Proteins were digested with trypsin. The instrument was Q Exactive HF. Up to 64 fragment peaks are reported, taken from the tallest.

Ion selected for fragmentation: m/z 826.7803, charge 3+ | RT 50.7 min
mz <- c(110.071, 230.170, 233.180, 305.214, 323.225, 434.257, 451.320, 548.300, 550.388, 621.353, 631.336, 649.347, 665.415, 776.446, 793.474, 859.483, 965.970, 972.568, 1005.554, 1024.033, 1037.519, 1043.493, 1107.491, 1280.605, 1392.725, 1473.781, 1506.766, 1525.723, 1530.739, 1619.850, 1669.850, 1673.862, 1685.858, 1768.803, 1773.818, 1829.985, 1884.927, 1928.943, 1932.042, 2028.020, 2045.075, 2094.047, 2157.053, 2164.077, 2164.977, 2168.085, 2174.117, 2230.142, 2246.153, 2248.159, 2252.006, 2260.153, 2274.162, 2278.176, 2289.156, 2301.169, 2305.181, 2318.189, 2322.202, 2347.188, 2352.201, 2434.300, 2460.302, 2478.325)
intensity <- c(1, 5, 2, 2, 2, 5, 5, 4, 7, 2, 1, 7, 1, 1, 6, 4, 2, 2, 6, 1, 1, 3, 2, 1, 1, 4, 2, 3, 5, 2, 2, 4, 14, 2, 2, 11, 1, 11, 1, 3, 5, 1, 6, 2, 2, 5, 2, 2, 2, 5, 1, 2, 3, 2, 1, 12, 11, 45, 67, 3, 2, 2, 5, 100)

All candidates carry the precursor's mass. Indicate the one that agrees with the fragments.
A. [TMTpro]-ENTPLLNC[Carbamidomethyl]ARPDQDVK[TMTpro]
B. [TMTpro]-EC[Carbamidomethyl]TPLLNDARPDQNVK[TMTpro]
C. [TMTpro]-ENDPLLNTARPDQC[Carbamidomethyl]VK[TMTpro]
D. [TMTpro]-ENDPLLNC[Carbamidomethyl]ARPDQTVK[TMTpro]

Selected: A, [TMTpro]-ENTPLLNC[Carbamidomethyl]ARPDQDVK[TMTpro]. b and y ions matched in the spectrum: 19 for A, 6 for B, 7 for C and 7 for D.

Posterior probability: 99%
Ions assigned: 305.214 tag ion, 434.257 b1, 451.320 y1, 548.300 b2, 550.388 y2, 621.353 a3, 631.336 b3-H2O, 649.347 b3, 665.415 y3, 776.446 y4-NH3, 793.474 y4, 859.483 b5, 972.568 b6, 1005.554 y6, 1392.725 y9, 1473.781 b10, 1506.766 y10, 1619.850 y11, 1685.858 b12, 1829.985 y13, 1928.943 b14, 2028.020 b15, 2045.075 y15, 2478.325 precursor